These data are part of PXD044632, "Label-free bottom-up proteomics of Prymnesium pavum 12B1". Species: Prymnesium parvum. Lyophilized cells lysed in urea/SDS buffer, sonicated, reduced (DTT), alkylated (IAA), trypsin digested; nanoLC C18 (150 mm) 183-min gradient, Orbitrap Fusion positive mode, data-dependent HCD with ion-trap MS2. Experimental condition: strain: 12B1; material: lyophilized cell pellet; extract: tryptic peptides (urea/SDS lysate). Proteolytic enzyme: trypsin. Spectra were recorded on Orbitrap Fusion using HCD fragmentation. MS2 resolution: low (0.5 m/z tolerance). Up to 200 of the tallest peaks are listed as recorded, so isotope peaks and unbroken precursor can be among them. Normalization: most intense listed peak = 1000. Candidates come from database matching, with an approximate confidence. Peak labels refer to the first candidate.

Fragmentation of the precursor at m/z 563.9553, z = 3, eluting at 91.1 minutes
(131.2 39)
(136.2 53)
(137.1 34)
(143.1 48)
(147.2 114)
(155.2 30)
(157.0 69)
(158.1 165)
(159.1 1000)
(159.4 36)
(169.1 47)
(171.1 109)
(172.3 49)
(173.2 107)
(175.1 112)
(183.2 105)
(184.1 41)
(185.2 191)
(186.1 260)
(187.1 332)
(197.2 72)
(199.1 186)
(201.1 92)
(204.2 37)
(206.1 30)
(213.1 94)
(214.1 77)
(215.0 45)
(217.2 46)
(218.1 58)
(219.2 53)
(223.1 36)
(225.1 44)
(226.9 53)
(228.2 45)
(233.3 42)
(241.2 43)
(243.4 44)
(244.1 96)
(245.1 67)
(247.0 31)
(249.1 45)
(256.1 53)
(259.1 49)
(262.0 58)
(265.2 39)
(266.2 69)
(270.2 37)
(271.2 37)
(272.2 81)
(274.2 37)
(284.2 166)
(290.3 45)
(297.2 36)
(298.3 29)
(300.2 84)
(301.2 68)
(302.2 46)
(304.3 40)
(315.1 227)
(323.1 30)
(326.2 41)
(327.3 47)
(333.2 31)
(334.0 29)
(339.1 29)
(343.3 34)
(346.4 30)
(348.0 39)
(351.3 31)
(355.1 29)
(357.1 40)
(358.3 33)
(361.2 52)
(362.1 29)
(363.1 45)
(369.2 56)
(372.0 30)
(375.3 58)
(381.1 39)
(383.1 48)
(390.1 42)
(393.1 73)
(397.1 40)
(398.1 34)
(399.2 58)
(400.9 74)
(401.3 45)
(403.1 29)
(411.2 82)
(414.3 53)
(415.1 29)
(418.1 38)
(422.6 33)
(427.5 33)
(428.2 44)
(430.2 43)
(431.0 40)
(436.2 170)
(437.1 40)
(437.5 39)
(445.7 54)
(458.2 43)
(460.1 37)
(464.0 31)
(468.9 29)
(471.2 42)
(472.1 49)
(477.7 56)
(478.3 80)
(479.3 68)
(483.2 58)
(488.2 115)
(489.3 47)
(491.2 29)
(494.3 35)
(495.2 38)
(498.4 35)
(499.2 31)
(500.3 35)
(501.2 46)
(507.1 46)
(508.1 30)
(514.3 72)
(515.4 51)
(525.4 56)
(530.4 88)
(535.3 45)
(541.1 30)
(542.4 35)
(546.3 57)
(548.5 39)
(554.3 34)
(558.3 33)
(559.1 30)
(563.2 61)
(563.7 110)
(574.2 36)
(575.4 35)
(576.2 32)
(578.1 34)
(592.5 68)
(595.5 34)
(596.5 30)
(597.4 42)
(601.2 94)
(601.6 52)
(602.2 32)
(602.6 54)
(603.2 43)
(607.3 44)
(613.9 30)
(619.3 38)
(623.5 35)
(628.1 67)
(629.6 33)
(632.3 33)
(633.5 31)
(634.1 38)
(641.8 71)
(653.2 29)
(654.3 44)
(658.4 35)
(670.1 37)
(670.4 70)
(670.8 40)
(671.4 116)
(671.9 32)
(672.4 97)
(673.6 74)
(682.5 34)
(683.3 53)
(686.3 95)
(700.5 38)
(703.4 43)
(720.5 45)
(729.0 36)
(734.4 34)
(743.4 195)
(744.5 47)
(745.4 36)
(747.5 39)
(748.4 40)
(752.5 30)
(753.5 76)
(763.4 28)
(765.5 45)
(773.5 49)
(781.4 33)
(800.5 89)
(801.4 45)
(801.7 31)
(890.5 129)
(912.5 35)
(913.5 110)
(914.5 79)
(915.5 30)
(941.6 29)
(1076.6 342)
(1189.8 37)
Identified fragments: 147.2: y1, 159.1: a2, 187.1: b2, 284.2: y2, 501.2: b5, 530.4: y4, 671.4: b7, 686.3: y6, 743.4: y7, 744.5: y7 iso1, 800.5: b8, 801.4: b8 iso1, 890.5: y8, 1076.6: y10
Proposed peptide: SVNAELGEFGGVFVHK
Confidence in the match: 0.99
Other possibilities: none in contention
Calculated monoisotopic mass: 1688.8522 Da
Mass error: -4.8 ppm
Backbone bonds with an ion: 10 of 15
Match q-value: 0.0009
Source protein: Uncharacterized protein (AB1Y20_017967, A0AB34JM48)
Location: 269-284
Species: Prymnesium parvum
Neutral mass: 1688.844 Da
Cleavage: one end was not made by the enzyme
Residues whose order the peaks leave open: S1-V2, N3-E5, G11-V12, F13-V14